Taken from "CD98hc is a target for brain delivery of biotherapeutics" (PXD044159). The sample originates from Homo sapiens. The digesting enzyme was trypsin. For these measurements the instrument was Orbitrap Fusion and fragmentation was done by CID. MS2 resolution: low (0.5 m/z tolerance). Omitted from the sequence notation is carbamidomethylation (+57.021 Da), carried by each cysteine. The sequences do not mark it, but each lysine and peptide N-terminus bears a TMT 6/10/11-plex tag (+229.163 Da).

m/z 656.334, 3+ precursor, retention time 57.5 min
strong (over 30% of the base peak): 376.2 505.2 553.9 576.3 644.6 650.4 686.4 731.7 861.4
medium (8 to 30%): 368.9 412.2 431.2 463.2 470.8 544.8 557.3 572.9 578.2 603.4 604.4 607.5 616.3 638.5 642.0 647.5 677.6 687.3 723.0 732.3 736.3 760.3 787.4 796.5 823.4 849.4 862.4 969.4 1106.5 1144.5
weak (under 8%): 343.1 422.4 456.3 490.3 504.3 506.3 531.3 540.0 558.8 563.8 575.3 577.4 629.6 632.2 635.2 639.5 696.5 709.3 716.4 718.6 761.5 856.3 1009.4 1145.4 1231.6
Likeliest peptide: EATTQTPWSCAEK
Estimated probability: 99%
Theoretical neutral mass: 1965.9872 Da
Intensity explained: 69%
Bonds covered: 10 of 12
From protein: KN motif and ankyrin repeat domain-containing protein 3 (KANK3, Q6NY19)
Assignments: {"y4 2+": 368.9, "y1": 376.2, "b2-H2O or y5 2+": 412.2, "b6 2+": 431.2, "b7-H2O 2+": 470.8, "y2": 505.2, "y2 iso1": 506.3, "b3": 531.3, "y7-H2O 2+": 544.8, "y7 2+": 553.9, "b8-H2O 2+": 563.8, "b8 2+": 572.9, "y3": 576.3, "y3 iso1": 577.4, "y8 2+": 604.4, "b9-H2O 2+": 607.5, "b9 2+": 616.3, "b4": 632.2, "parent-H2O 3+": 650.4, "b10 2+": 696.5, "b11-H2O 2+": 723.0, "b11 2+": 731.7, "y4": 736.3, "b5": 760.3, "b12-H2O 2+": 787.4, "b12 2+": 796.5, "y5": 823.4, "b6": 861.4, "b6 iso1": 862.4, "y6": 1009.4, "y7": 1106.5, "b8": 1144.5, "b8 iso1": 1145.4, "b9": 1231.6}